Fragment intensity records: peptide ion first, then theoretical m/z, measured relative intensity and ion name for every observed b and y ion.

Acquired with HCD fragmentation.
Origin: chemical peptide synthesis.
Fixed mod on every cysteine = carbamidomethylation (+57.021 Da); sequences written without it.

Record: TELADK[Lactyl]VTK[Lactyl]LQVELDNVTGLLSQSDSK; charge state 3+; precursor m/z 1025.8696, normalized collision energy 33
[1035.532, 1.000] y10
[651.294, 0.786] y6
[231.098, 0.650] b2
[934.484, 0.520] y9
[764.378, 0.424] y7
[147.113, 0.323] y1
[436.204, 0.285] y4
[1134.600, 0.274] y11
[730.362, 0.268] b6
[829.430, 0.254] b7
[1130.594, 0.248] b9
[1363.670, 0.241] y13
[234.145, 0.240] y2
[686.372, 0.192] b11++
[344.182, 0.189] b3
[877.463, 0.168] y8
[518.269, 0.154] y10++
[1248.643, 0.151] y12
[530.246, 0.131] b5
[564.262, 0.128] y5
[1476.754, 0.122] y14
[1073.566, 0.121] y19++
[349.172, 0.109] y3
[439.235, 0.106] y8++
[415.219, 0.103] b4

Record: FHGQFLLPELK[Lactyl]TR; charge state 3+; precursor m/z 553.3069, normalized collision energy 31
[815.462, 1.000] y6
[408.235, 0.748] y6++
[730.367, 0.454] b6
[617.283, 0.280] b5
[589.367, 0.226] y4
[843.451, 0.211] b7
[476.283, 0.164] y3
[718.409, 0.163] y5
[470.215, 0.128] b4
[175.119, 0.114] y1
[285.135, 0.077] b2
[928.546, 0.069] y7
[365.687, 0.053] b6++
[276.167, 0.044] y2
[342.156, 0.039] b3
[687.393, 0.016] y11++
[295.187, 0.008] y4++
[464.777, 0.006] y7++
[742.401, 0.002] b12++

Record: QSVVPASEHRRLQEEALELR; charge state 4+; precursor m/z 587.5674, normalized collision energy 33
[669.357, 1.000] b7
[706.902, 0.924] y11++
[775.432, 0.607] y12++
[517.290, 0.424] y12+++
[645.345, 0.413] y16+++
[909.466, 0.324] b16++
[839.953, 0.317] y13++
[560.304, 0.304] y13+++
[859.452, 0.209] y7
[606.647, 0.169] b16+++
[175.119, 0.099] y1
[873.948, 0.078] b15++
[798.399, 0.044] b8
[417.246, 0.043] y3
[730.409, 0.043] y6
[288.203, 0.032] y2
[687.355, 0.024] b18+++
[582.968, 0.021] b15+++
[511.287, 0.020] b5
[935.458, 0.018] b9

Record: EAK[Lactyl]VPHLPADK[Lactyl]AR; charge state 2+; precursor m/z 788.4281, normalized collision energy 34
[1076.585, 1.000] y9
[401.203, 0.601] b3
[729.389, 0.555] y6
[842.473, 0.162] y7
[175.119, 0.150] y1
[446.272, 0.148] y3
[538.796, 0.121] y9++
[979.532, 0.090] y8
[1175.653, 0.063] y10
[500.271, 0.044] b4
[847.467, 0.032] b7
[734.383, 0.031] b6
[490.270, 0.027] y8++
[588.330, 0.021] y10++

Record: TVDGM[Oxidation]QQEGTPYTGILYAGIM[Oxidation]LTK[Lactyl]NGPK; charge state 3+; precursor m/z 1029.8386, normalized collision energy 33
[1146.619, 1.000] y10
[1063.436, 0.729] b10
[716.394, 0.696] y6
[415.230, 0.584] y4
[976.513, 0.582] y8
[829.478, 0.526] y7
[1380.719, 0.503] y12
[1217.656, 0.494] y11
[615.346, 0.420] y5
[301.187, 0.368] y3
[244.166, 0.261] y2
[201.123, 0.227] b2
[1481.621, 0.191] b14
[905.367, 0.188] b8
[1089.597, 0.177] y9
[147.113, 0.166] y1
[776.324, 0.153] b7
[1493.803, 0.134] y13
[520.207, 0.090] b5
[488.760, 0.083] y8++
[1323.552, 0.074] b12
[648.266, 0.065] b6
[1594.705, 0.062] b15
[373.172, 0.061] b4
[316.150, 0.052] b3